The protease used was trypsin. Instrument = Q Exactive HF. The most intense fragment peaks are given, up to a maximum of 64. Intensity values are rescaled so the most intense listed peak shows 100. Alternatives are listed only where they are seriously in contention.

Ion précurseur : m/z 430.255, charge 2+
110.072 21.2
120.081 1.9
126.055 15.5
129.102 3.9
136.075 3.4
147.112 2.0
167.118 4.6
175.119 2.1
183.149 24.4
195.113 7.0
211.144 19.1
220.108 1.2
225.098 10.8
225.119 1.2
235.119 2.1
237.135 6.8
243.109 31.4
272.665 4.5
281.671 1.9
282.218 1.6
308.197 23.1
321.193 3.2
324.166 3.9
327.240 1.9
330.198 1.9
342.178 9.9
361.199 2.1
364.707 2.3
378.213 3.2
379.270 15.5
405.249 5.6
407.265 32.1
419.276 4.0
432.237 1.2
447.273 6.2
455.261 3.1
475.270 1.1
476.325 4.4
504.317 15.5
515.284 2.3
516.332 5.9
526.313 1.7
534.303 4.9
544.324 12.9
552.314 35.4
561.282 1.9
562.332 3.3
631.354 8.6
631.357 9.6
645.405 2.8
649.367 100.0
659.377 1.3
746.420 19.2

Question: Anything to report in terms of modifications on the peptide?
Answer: No, there is none to report.

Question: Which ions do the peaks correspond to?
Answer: 110.072 (immonium H); 167.118 (internal PP-CO); 183.149 (a2); 195.113 (internal PP); 211.144 (b2); 225.098 (y2-H2O); 237.135 (internal VH); 243.109 (y2); 308.197 (b3); 324.166 (y3-H2O); 342.178 (y3); 364.707 (y7-H2O(2+)); 405.249 (b4); 407.265 (internal PPLV); 447.273 (internal PLVH); 455.261 (y4); 504.317 (internal PPPLV); 534.303 (y5-H2O); 544.324 (internal PPLVH); 552.314 (y5); 631.357 (y6-H2O); 649.367 (y6); 746.420 (y7)

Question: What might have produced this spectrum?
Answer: IPPPLVHS (0.99)

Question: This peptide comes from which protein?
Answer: Creatine kinase U-type, mitochondrial (Ckmt1, P30275), residues 409 to 416.

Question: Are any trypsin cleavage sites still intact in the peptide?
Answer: None.

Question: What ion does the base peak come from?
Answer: The ion observed at m/z 649.367 is y6. It represents the last 6 residues (PPLVHS), charge 1+.

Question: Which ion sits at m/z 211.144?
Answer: Peak at m/z 211.144, assigned b2: the first 2 residues (IP), charge 1+.